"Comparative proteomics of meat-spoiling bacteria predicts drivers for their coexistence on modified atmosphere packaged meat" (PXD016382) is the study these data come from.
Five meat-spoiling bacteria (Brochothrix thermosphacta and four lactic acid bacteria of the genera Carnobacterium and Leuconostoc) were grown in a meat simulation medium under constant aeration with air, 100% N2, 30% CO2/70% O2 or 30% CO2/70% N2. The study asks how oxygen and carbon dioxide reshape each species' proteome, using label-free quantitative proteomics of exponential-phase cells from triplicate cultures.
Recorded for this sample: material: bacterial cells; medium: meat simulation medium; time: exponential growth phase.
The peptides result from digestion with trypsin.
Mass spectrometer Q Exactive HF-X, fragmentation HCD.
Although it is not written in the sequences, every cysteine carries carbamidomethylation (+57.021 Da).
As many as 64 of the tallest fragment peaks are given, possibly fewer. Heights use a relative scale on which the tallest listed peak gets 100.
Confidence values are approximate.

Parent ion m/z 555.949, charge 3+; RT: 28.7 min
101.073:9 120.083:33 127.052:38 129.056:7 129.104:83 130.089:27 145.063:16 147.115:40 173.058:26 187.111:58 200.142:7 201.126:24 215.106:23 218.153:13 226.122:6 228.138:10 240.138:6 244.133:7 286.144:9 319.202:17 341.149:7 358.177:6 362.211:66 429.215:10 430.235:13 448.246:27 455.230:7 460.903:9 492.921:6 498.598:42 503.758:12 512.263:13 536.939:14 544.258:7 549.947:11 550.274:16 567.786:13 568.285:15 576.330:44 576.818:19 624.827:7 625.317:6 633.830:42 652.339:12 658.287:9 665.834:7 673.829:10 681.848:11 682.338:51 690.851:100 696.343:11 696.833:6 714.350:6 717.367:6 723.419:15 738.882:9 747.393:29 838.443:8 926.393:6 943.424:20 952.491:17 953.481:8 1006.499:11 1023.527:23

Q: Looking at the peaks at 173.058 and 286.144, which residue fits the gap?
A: Measured gap 113.086 versus residue mass 113.084: a match to leucine or isoleucine (L/I).

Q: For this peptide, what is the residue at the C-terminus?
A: It is lysine (K).

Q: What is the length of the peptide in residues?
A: It contains 15 residues.

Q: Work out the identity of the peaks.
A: y1 +K 147.115, y2 +A 218.153, y3 +T 319.202, y4 +E 448.246, y6 +FK 723.419, y6^2 362.211, y7 +D 838.443, y8 +N 952.491, y9 +A 1023.527, y9^2 512.263, y11^2 +DK 633.830, y12^2 +N 690.851, y12^3 460.903, y13^2 +I 747.393, y13^3 498.598, y14^3 +D 536.939, b2 +GD 173.058, b3 +I 286.144, b7 714.350, b9 +ND 943.424, y1-H2O 129.104, y1-NH3 130.089, y2-H2O 200.142, y2-NH3 201.126, y4-H2O 430.235, y9-NH3 1006.499, y9-NH3^2 503.758, y11-H2O^2 624.827, y11-NH3^2 625.317, y12-H2O^2 681.848, y12-NH3^2 682.338, y13-NH3^2 738.882, b7-H2O 696.343, b9-NH3 926.393, a2 145.063, prec-H2O^3 549.947, prec-NH3^3 550.274, internal IN 228.138, internal DK 244.133, internal NDK 358.177, internal NDKA 429.215, Imm-F 120.083

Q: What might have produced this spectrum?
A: GDINDKANDFKETAK
Reliability: almost certain
Other possibilities: none close